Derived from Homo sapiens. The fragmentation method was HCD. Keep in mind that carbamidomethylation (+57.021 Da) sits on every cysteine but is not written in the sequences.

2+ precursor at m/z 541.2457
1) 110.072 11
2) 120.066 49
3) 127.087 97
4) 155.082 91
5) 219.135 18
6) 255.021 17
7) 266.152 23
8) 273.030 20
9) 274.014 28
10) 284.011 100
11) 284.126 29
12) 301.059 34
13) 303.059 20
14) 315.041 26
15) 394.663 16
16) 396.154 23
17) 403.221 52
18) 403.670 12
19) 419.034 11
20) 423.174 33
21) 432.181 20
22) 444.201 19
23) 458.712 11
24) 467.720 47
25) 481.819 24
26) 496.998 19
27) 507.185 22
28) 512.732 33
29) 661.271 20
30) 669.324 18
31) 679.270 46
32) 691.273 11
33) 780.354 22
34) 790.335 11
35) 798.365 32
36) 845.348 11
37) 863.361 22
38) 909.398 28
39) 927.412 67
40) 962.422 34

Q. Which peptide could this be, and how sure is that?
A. GPEEEHPSVT, confident

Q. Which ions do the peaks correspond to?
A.
110.072 → immonium H
120.066 → y(1)
127.087 → a(2)
155.082 → b(2)
219.135 → y(2)
284.126 → b(3)
396.154 → EEH internal
403.221 → y(4)
423.174 → b(8)-H2O++
432.181 → b(8)++
512.732 → y(9)++
669.324 → y(6)
679.270 → b(6)
780.354 → y(7)-H2O
798.365 → y(7)
845.348 → b(8)-H2O
863.361 → b(8)
909.398 → y(8)-H2O
927.412 → y(8)
962.422 → b(9)

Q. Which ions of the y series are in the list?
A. y1, y2, y4, y6, y7, y8 and y9.

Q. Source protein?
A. Aminoacylase-1 (ACY1, Q03154), residues 5 to 14.